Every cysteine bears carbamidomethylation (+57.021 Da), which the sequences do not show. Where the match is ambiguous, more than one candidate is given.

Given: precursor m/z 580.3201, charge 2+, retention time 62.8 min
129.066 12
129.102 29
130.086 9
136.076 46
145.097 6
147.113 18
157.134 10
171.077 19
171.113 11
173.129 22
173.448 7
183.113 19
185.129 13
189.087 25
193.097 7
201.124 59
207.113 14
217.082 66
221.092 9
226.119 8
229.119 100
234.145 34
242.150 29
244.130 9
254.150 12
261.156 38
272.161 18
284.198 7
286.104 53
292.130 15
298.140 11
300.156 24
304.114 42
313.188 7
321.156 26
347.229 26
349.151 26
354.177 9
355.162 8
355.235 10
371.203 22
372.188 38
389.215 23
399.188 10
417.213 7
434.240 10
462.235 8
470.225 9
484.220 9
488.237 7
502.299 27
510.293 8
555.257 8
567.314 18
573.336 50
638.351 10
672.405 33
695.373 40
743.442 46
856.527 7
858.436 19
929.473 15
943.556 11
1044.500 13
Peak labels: {"y1": 147.113, "y2": 261.156, "y3": 389.215, "y4": 502.299, "y5": 573.336, "y6": 672.405, "y7": 743.442, "y8": 856.527, "y9": 943.556, "b2": 217.082, "b3": 304.114, "b5": 488.237, "y1-H2O": 129.102, "y1-NH3": 130.086, "y2-NH3": 244.130, "y3-H2O": 371.203, "y3-NH3": 372.188, "b3-H2O": 286.104, "b4-H2O": 399.188, "b5-H2O": 470.225, "a2": 189.087, "internal AVA": 242.150, "internal SLA-H2O": 254.150, "internal SLA": 272.161, "internal LAV": 284.198, "internal AIQ": 313.188, "internal LAVA": 355.235}
Peptide matches:
1. TDSLAVAIQNK: 99%
Modified residues: none
Elemental formula: C49H86N14O18
Theoretical neutral mass: 1158.6245 Da
Explained intensity: 48%
Cleavages seen: 9 of 10
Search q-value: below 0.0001
Protein match: Pyridine nucleotide-disulfide oxidoreductase (ndh, D5RCL2)
Position in protein: 407-417
Species: Fusobacterium nucleatum
Residues the ladder does not order: T1-D2
Likely co-fragmented peptide: IDAYGAGYISK (2+, m/z 579.30): b2 229.119, y2 234.145, b3 300.156, y3 347.229, y4 510.293, y5 567.314, y6 638.351, y7 695.373, y8 858.436, y9 929.473, y10 1044.500

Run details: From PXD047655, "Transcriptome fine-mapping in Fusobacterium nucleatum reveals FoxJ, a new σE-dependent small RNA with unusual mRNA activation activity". Biological source: Fusobacterium nucleatum subsp. nucleatum ATCC 23726. Recorded for this sample: strain: ATCC 23726; material: cells; genome: NZ_CP028109.1. Enzyme: trypsin. The instrument in this experiment was Orbitrap Fusion; ions were fragmented by HCD.